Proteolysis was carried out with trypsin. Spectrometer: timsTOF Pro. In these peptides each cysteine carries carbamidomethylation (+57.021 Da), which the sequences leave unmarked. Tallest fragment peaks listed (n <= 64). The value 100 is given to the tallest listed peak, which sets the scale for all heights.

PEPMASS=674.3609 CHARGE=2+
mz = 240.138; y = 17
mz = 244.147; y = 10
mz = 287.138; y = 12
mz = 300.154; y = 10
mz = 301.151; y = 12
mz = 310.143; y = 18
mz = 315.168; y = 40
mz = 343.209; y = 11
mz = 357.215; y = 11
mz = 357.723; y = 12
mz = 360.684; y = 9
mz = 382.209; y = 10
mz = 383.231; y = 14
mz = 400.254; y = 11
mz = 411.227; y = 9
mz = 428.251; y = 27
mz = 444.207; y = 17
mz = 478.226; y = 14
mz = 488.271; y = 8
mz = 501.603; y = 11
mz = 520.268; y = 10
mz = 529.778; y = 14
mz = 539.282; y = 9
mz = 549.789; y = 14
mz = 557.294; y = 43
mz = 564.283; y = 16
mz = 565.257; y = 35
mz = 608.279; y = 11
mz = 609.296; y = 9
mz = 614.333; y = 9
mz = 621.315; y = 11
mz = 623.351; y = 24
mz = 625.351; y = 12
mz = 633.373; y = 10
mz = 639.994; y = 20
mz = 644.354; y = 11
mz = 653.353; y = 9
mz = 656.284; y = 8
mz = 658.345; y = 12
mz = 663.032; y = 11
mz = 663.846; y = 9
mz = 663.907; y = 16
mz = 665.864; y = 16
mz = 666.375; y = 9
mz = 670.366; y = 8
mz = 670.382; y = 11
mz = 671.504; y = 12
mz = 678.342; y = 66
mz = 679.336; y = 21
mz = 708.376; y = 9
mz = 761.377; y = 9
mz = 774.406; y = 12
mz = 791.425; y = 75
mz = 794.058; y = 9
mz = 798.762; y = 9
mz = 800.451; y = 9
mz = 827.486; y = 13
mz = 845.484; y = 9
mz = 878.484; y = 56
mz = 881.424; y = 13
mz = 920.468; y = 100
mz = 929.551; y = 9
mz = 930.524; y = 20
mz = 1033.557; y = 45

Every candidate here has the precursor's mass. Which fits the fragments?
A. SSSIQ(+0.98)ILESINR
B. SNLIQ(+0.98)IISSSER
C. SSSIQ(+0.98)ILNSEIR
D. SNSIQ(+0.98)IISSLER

Option B: SNLIQ(+0.98)IISSSER.

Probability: 99%
Marked peaks:
  287.14 y2-NH3
  315.17 b3
  400.25 a4
  411.23 b4-NH3
  428.25 b4
  478.23 y4
  539.28 b5-H2O
  557.29 b5
  565.26 y5
  653.35 b6-NH3
  670.38 b6
  678.34 y6
  774.41 y7-NH3
  791.43 y7
  920.47 y8
  1033.56 y9